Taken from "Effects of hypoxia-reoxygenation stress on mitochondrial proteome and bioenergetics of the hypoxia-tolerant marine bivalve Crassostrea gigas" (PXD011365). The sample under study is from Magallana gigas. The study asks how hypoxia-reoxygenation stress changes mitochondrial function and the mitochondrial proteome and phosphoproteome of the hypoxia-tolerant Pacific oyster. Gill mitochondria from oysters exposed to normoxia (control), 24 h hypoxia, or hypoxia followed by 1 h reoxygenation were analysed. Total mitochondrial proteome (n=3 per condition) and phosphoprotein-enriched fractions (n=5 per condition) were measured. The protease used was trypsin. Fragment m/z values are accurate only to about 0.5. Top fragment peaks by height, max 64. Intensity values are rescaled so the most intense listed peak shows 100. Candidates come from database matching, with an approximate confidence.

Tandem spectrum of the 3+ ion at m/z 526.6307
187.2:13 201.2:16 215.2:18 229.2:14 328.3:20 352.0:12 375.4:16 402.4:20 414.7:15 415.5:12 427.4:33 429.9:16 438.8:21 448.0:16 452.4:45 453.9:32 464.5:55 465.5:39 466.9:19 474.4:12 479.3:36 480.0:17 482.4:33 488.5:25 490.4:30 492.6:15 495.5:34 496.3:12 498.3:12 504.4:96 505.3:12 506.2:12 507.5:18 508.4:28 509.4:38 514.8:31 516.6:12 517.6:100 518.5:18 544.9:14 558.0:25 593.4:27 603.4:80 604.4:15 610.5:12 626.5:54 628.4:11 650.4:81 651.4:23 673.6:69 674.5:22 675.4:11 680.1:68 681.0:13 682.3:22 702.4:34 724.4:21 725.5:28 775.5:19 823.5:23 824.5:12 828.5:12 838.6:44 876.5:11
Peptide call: TLKDLGFTVLDVEK
How sure: 0.99
Other possibilities: nothing close
PTMs: none; Molecular formula: C72H120N16O23; Share of listed intensity explained: 25%; Organism: Magallana gigas
Peak annotations: a2 187.2; b2 215.2; y3 375.4; y7²⁺ 402.4; b8²⁺ 438.8; b9²⁺ 488.5; y4 490.4; y9²⁺ 504.4; b10²⁺ 544.9; y5 603.4; y5 M+1 604.4; b6 628.4; y12²⁺ 682.3; y6 702.4; b7 775.5; b8 876.5